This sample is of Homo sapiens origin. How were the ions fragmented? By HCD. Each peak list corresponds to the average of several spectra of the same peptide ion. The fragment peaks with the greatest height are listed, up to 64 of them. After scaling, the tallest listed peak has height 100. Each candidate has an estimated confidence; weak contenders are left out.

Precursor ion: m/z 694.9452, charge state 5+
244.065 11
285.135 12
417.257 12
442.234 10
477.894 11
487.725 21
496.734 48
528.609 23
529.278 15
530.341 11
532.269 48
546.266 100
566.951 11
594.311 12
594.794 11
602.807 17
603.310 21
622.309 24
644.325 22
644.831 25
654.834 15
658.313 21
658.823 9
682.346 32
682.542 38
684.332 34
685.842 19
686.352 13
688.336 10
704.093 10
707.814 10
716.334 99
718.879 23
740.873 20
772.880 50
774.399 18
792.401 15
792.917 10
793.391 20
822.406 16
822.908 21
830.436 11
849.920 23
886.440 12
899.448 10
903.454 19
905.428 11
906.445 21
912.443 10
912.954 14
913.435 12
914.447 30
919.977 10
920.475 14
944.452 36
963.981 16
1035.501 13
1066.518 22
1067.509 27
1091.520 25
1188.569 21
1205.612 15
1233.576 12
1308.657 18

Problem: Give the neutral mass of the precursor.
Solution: With 1.00728 as the proton mass, (m/z − 1.00728) × 5 = 3469.690 Da.

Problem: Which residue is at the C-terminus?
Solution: R (arginine).

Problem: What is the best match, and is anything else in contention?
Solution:
1. GRLDSELRNM[+15.9949]QDLVEDFKNKYEDEINKR	confident, 99%

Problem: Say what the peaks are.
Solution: 716.334 = b12^2 | 772.880 = b13^2 | 944.452 = b16^2 | 914.447 = y14^2 | 1067.509 = y8 13C | 849.920 = y13^2 | 718.879 = y11^2 | 528.609 = y12^3 | 1066.518 = y8 | 1188.569 = b10 | 658.313 = b6 | 822.908 = b14^2 13C | 903.454 = y7 | 774.399 = y6 | 1308.657 = y10 | 822.406 = b14^2 | 963.981 = y15^2 | 654.834 = y10^2 | 792.401 = y12^2 | 529.278 = b5 | 417.257 = y3 | 886.440 = y7-NH3 | 594.794 = b10^2 | 530.341 = y4 | 566.951 = y13^3 | 477.894 = b12^3 | 707.814 = b12-NH3^2 | 442.234 = b4 | 658.823 = b11^2